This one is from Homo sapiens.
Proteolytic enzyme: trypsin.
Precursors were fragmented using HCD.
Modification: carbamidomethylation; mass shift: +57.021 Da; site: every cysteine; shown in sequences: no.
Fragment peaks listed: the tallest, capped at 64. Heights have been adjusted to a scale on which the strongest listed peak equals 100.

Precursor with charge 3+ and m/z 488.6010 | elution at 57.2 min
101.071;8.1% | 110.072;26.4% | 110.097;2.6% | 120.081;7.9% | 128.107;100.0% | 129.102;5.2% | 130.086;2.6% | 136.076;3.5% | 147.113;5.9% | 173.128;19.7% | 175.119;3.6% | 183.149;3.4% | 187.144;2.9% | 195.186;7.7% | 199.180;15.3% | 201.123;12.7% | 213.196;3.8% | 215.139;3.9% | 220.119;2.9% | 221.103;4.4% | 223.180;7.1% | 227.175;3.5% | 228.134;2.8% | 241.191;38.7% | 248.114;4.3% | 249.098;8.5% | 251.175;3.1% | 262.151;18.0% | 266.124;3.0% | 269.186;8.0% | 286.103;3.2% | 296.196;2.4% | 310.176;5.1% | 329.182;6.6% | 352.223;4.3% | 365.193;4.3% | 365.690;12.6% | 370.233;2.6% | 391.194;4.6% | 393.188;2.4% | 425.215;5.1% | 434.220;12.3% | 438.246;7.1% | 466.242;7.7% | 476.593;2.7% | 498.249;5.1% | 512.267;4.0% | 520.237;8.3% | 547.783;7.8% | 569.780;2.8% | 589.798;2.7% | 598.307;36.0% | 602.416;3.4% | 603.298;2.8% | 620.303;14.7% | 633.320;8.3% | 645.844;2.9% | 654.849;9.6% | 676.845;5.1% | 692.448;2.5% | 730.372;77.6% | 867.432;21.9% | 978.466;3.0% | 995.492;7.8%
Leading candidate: (ac)-LLTVQHPLEESR - 0.99
Elemental formula: C64H106N18O21 | Matched intensity: 77% | Backbone bonds with an ion: 11 of 11 | Protein: SCY1-like protein 2 (SCYL2, Q6P3W7) | Residues: 101-112 | Species: Homo sapiens | Neutral mass: 1462.781 Da | Stretches of unproven order: none
What each peak is: 101.07 immonium Q, 110.07 immonium H, 128.11 a1, 173.13 internal-TV-28, 175.12 y1, 187.14 internal-LT-28, 201.12 internal-TV, 215.14 internal-LT, 228.13 internal-VQ, 241.19 a2, 251.18 b2-18, 262.15 y2, 266.12 internal-QH, 269.19 b2, 329.18 internal-TVQ, 352.22 b3-18, 365.19 internal-VQH, 365.69 y6^2+, 370.23 b3, 391.19 y3, 425.22 y7-18^2+, 434.22 y7^2+, 466.24 internal-TVQH, 498.25 y8^2+, 520.24 y4, 547.78 y9^2+, 589.80 y10-17^2+, 598.31 y10^2+, 633.32 y5, 645.84 y11-18^2+, 654.85 y11^2+, 730.37 y6, 867.43 y7, 978.47 y8-17, 995.49 y8